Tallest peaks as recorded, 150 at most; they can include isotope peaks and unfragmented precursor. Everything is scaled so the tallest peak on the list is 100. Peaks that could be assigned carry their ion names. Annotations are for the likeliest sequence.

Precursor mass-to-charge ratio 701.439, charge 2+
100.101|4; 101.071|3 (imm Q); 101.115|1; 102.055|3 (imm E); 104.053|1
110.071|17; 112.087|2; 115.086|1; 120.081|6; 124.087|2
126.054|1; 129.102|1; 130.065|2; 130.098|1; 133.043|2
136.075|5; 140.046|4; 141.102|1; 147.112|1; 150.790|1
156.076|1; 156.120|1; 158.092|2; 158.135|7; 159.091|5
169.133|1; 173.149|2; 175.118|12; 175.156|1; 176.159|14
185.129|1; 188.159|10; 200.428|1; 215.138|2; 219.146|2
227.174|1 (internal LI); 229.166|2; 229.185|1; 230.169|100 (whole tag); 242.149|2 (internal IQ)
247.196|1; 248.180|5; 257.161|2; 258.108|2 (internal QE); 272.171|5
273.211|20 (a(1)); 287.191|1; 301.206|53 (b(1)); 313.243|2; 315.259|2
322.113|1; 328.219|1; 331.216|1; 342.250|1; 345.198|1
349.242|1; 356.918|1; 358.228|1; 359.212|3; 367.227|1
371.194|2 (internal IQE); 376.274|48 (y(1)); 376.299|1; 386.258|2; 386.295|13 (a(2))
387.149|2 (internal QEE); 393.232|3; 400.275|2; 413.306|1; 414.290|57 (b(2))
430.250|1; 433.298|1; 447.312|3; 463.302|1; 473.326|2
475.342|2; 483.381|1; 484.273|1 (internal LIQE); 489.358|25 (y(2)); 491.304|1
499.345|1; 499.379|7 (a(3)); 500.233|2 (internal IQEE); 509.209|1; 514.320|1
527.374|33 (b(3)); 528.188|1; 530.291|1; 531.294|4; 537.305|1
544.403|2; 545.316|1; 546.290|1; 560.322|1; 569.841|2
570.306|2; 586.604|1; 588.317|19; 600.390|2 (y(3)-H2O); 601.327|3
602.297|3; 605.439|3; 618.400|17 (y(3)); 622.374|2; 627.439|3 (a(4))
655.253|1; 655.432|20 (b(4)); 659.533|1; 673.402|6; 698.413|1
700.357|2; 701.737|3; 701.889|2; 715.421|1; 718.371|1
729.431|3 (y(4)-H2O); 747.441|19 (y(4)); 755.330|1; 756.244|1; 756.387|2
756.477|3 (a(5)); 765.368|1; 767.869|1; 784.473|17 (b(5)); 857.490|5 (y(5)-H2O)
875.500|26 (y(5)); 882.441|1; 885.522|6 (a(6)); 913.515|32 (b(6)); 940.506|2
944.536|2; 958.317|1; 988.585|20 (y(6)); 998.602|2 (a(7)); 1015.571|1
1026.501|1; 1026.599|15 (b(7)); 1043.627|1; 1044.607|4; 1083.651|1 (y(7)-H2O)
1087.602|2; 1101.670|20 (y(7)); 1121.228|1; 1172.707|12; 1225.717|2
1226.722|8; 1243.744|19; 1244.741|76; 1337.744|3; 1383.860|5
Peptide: (tmt)-ALIQEEIK(tmt)
Confidence: confident
Formula: C58[13C]8H114N12[15N]2O18; Share of listed intensity explained: 60%; Cleavages seen: 7 of 7; Species: Nematostella vectensis; Residues whose order the peaks leave open: none

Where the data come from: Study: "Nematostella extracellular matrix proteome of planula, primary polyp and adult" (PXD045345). The sample derives from Nematostella vectensis. Experimental condition: material: decellularized mesoglea (extracellular matrix). Proteins were proteolysed with trypsin. Instrument of acquisition: Q Exactive.